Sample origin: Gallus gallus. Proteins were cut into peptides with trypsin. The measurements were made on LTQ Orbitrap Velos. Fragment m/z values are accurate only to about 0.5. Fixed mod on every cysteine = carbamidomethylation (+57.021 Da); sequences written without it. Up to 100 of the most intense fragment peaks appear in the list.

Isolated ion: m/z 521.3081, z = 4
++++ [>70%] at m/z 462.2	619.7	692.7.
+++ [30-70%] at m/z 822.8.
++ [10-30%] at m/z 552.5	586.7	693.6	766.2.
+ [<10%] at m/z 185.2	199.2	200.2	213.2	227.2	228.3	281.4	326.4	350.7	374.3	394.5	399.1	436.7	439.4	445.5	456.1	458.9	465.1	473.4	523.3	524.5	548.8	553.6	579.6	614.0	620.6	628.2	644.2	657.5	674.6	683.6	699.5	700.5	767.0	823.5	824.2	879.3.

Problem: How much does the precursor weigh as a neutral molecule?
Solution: By the relation M = (m/z − 1.00728) × 4, M is 2081.203 Da.

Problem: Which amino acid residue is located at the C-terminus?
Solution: Lysine, K.

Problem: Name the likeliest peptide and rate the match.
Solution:
1. LLVLLFPELFTHENLRK - 0.99

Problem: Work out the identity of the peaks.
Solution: y(9)^2+ at 579.6 | y(11)^2+ at 692.7 | y(11)^3+ at 462.2 | y(12)^2+ at 766.2 | y(13)^2+ at 822.8 | y(14)^3+ at 586.7 | y(15)^3+ at 619.7 | b(2) at 227.2 | b(3) at 326.4 | b(4) at 439.4 | b(5) at 552.5 | b(6) at 699.5 | a(2) at 199.2 | b(5) isotope at 553.6

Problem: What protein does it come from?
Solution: BEN domain containing 3 (BEND3, A0A8V0YMW6), residues 624 to 640.

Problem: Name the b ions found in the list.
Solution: b2, b3, b4, b5 and b6.